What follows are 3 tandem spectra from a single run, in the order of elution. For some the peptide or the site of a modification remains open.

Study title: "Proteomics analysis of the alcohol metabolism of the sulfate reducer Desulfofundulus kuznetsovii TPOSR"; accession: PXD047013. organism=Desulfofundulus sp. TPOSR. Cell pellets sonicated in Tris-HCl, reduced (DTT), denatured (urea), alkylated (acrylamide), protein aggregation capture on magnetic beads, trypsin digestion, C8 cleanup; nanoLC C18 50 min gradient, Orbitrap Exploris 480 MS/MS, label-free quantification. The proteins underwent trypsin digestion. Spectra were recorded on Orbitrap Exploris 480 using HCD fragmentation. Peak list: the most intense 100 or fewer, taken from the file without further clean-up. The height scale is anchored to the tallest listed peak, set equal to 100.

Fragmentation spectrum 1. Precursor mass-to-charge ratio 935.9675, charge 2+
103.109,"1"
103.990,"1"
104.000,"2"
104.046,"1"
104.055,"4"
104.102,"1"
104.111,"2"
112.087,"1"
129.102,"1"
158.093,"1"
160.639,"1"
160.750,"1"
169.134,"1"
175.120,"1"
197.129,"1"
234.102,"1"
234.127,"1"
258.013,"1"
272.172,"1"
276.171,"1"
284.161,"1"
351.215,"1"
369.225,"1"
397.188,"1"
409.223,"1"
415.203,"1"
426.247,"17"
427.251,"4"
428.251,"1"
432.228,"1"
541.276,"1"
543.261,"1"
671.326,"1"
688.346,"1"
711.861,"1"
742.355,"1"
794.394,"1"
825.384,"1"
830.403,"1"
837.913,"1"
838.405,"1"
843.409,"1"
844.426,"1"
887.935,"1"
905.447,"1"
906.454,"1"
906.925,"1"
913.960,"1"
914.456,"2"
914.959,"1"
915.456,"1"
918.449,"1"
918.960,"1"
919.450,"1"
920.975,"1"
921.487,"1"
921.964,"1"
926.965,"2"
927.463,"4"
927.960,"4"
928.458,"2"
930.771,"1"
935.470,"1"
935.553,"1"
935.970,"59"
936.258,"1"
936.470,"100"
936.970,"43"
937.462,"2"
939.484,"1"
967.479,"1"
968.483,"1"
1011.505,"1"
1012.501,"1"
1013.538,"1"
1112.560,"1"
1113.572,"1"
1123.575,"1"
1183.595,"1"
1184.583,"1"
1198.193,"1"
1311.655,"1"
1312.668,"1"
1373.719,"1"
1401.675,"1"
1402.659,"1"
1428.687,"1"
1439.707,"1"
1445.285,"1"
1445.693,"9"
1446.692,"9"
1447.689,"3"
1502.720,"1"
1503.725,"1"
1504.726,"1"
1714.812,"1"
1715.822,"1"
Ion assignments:
y1	175.120
y2	272.172
y3	369.225
y4	426.247
y5	541.276
y6	688.346
y14²⁺	794.394
y15²⁺	837.913
b2	197.129
b3	284.161
b4	415.203
b5	543.261
b6	671.326
b7	742.355
b8	843.409
b11	1183.595
b13	1445.693
b14	1502.720
y1-NH3	158.093
y3-H2O	351.215
y4-NH3	409.223
y9-NH3	1011.505
y10-NH3	1112.560
y12-NH3	1311.655
y13-NH3	1439.707
b4-H2O	397.188
b8-H2O	825.384
b13-NH3	1428.687
a2	169.134
prec-H2O²⁺	926.965
prec-NH3²⁺	927.463
prec²⁺	935.970
immonium M	104.055
immonium R-NH3	112.087
y4 isotope	427.251
y4 2nd isotope	428.251
prec-NH3²⁺ isotope	927.960
prec-NH3²⁺ 2nd isotope	928.458
prec²⁺ isotope	936.470
prec²⁺ 2nd isotope	936.970
y9-NH3 isotope	1012.501
y10-NH3 isotope	1113.572
y12-NH3 isotope	1312.668
b13 isotope	1446.692
b13 2nd isotope	1447.689
b14 isotope	1503.725
b14 2nd isotope	1504.726
Candidate: PVSMQQATPSRFDGPPR (99%)
Monoisotopic mass: 1869.9156 Da
Mass error: +2.6 ppm
Bond coverage: 13 of 16
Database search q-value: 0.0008

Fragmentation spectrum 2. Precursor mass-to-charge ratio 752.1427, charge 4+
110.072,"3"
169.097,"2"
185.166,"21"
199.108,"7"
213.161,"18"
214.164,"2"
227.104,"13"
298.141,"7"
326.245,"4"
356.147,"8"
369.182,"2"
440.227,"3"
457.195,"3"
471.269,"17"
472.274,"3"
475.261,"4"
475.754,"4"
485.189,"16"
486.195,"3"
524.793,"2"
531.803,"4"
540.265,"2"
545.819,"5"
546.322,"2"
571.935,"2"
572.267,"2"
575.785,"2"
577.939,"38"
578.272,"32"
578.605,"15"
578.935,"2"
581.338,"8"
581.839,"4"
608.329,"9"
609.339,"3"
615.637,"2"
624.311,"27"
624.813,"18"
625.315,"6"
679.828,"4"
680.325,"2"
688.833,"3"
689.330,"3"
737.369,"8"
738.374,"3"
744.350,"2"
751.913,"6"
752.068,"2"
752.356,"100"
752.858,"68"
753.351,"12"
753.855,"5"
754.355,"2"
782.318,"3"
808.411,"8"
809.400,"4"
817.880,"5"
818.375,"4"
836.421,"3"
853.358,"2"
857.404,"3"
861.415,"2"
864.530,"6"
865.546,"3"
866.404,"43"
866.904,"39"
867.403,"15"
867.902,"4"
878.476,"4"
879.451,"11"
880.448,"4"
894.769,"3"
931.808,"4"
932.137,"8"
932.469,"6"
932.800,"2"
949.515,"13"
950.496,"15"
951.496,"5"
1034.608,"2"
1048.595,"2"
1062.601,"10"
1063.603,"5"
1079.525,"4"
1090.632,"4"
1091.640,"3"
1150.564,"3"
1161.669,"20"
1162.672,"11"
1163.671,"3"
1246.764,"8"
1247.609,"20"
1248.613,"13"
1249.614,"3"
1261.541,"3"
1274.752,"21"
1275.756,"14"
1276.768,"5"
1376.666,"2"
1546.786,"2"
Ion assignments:
y5	471.269
y6	608.329
y7	737.369
y8	808.411
y9	879.451
y9²⁺	440.227
y10	950.496
y11	1079.525
y11²⁺	540.265
y12	1150.564
y12²⁺	575.785
y13	1247.609
y13²⁺	624.311
y14	1376.666
y14²⁺	688.833
y16²⁺	817.880
y17²⁺	866.404
y17³⁺	577.939
y18³⁺	615.637
y27³⁺	931.808
b2	213.161
b3	326.245
b8	864.530
b10	1090.632
b10²⁺	545.819
b11	1161.669
b11²⁺	581.338
b12	1274.752
y14-H2O²⁺	679.828
y15-H2O²⁺	744.350
y17-H2O²⁺	857.404
a2	185.166
a12	1246.764
PA internal	169.097
PE-CO internal	199.108
PE internal	227.104
APE internal	298.141
PEE internal	356.147
PEEE internal	485.189
immonium H	110.072
b2 isotope	214.164
y5 isotope	472.274
PEEE internal isotope	486.195
b10²⁺ isotope	546.322
y17³⁺ isotope	578.272
y17³⁺ 2nd isotope	578.605
y17³⁺ 3rd isotope	578.935
b11²⁺ isotope	581.839
y13²⁺ isotope	624.813
y13²⁺ 2nd isotope	625.315
y14-H2O²⁺ isotope	680.325
y14²⁺ isotope	689.330
y7 isotope	738.374
y16²⁺ isotope	818.375
y17²⁺ isotope	866.904
y17²⁺ 2nd isotope	867.403
y17²⁺ 3rd isotope	867.902
y9 isotope	880.448
y27³⁺ isotope	932.137
y27³⁺ 2nd isotope	932.469
y27³⁺ 3rd isotope	932.800
y10 isotope	951.496
b10 isotope	1091.640
b11 isotope	1162.672
b11 2nd isotope	1163.671
y13 isotope	1248.613
y13 2nd isotope	1249.614
b12 isotope	1275.756
b12 2nd isotope	1276.768
Candidate: LVLVDRPAPEALPEEEPAEAAAEHPAGAR (75%)

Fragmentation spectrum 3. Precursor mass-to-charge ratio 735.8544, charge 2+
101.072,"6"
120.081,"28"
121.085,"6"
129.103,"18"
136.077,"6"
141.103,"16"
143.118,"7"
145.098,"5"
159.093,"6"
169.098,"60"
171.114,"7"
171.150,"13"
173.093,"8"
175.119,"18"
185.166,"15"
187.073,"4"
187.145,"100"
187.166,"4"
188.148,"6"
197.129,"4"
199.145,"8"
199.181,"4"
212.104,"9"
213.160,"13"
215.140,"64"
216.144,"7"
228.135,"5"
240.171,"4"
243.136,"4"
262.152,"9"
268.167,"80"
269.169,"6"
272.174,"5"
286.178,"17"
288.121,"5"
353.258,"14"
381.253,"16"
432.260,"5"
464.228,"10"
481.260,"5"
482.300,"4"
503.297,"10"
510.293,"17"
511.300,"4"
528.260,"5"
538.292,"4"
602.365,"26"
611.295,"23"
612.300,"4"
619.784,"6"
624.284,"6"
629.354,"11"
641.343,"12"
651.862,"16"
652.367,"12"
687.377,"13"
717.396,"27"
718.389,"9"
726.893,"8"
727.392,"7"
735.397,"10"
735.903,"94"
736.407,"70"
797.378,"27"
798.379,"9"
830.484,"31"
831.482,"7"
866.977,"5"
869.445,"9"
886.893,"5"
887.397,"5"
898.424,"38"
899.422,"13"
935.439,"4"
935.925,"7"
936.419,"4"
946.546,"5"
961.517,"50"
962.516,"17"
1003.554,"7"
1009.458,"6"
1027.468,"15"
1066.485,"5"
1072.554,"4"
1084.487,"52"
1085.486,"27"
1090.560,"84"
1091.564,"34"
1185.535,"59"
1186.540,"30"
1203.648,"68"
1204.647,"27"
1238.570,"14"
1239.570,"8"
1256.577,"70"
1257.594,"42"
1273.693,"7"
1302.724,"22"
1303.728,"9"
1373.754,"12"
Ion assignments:
y1	175.119
y2	262.152
y3	464.228
y4	611.295
y5	797.378
y6	898.424
y7	1027.468
y8	1084.487
y9	1185.535
y10	1256.577
b2	215.140
b3	286.178
y7-H2O	1009.458
y8-H2O	1066.485
y10-H2O	1238.570
y10-H2O²⁺	619.784
b2-H2O	197.129
b3-H2O	268.167
a2	187.145
AT-CO internal	145.098
AT internal	173.093
GE internal	187.073
TGE internal	288.121
immonium F	120.081
immonium W	159.093
immonium F isotope	121.085
a2 isotope	188.148
b2 isotope	216.144
b3-H2O isotope	269.169
y4 isotope	612.300
y5 isotope	798.379
y6 isotope	899.422
y8 isotope	1085.486
y9 isotope	1186.540
y10-H2O isotope	1239.570
Candidate: TLATGETWFW[Oxidation]SR (90%)
Monoisotopic mass: 1469.6939 Da
Mass error: +0.2 ppm
Bond coverage: 10 of 11
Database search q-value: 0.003